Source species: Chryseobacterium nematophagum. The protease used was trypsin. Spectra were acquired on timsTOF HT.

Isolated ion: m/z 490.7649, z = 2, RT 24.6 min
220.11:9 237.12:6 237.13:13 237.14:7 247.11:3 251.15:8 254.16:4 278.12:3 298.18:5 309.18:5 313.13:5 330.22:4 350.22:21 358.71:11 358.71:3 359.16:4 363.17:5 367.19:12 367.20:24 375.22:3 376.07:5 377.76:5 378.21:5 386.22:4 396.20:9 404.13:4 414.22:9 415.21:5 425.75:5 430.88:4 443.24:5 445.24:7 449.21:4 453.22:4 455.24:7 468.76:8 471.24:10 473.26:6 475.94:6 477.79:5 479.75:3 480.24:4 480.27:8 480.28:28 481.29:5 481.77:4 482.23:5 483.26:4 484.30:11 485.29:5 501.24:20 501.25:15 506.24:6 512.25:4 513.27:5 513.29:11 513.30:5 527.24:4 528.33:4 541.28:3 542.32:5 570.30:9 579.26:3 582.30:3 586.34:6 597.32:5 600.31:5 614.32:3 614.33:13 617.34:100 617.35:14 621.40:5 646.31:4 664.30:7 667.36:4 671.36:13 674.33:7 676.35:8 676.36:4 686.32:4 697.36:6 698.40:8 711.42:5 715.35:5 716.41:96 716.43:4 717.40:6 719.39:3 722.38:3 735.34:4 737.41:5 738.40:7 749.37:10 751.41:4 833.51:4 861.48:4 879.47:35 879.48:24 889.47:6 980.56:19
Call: TYVHLYGK (confidence 0.99)
Calculated monoisotopic mass: 979.5127 Da
Share of listed intensity explained: 45%
Bond coverage: 5 of 7
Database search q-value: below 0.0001
Protein: N5-carboxyaminoimidazole ribonucleotide synthase (purK, A0A3M7LAE3)
Order not shown by the fragments: Y6-K8
Ion assignments:
* 617.34 = y5
* 716.41 = y6
* 879.47 = y7
* 480.28 = y4
* 367.20 = y3
* 350.22 = internal VHL
* 501.24 = b4
* 614.33 = b5
* 358.71 = y6++
* 513.29 = internal YVHL
* 471.24 = internal HLYG
* 414.22 = internal HLY
* 473.26 = a4
* 586.34 = a5
* 600.31 = y5-NH3
* 309.18 = y5++
* 481.77 = precursor-H2O++